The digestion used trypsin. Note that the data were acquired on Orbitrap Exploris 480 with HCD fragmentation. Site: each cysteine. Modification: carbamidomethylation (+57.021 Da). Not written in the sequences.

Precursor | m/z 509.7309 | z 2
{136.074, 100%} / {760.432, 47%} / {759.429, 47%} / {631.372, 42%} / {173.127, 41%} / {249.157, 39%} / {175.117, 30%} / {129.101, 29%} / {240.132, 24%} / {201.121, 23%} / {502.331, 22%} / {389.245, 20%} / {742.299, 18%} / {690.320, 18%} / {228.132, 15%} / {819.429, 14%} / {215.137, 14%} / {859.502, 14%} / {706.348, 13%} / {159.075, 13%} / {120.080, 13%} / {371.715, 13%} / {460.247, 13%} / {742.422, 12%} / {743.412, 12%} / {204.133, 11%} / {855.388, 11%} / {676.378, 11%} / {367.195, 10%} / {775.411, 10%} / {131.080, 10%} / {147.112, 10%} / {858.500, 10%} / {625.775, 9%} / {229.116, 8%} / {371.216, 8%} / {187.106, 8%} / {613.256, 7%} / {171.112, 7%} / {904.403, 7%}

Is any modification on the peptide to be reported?
None.

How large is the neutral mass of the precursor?
In daltons, 1017.447, from (m/z − 1.00728) × 2.

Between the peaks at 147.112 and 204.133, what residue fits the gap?
Difference 57.021, in line with glycine (G) (residue mass 57.021).

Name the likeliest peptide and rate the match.
- YLEDMYGK 99%

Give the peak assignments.
- imm Y, 136.07
- a2, 249.16
- y1-H2O, 129.10
- y6, 742.30
- y2, 204.13
- y7, 855.39
- y3, 367.20
- y1, 147.11
- y2-NH3, 187.11
- y5, 613.26

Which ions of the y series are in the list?
y1, y2, y3, y5, y6 and y7.